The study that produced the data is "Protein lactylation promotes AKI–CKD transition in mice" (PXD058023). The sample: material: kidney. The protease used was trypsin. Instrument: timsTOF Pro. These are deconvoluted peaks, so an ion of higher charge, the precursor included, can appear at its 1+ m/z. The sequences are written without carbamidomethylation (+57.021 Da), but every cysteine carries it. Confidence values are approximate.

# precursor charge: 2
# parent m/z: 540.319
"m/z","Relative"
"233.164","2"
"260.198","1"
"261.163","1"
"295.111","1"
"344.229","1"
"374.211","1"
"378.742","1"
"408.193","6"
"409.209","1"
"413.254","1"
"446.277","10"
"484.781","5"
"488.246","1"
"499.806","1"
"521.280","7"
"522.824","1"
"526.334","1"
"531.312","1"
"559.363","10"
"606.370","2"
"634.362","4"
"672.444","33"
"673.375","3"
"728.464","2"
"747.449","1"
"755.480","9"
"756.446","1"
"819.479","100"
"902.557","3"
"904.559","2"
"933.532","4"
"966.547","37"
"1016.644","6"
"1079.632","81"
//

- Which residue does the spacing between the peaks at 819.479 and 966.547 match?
  The spacing of 147.068 matches phenylalanine (F), whose residue mass is 147.068.

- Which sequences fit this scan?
    LFM(ox)ILWLK, near certain, 99%

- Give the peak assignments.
  y6 (819.48), precursor (1079.63), y7 (966.55), y5 (672.44), y4 (559.36), y3 (446.28), y6-CH4SO (755.48), b4 (521.28), b3 (408.19), b5 (634.36), b7 (933.53), y7-CH4SO (902.56), a5 (606.37), a2 (233.16), precursor-H2O^2 (531.31), b6-CH4SO (756.45), b2 (261.16), internal ILW (413.25), internal M(ox)IL (374.21), y2 (260.20), internal FM(ox) (295.11)

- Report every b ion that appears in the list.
  b2, b3, b4, b5 and b7.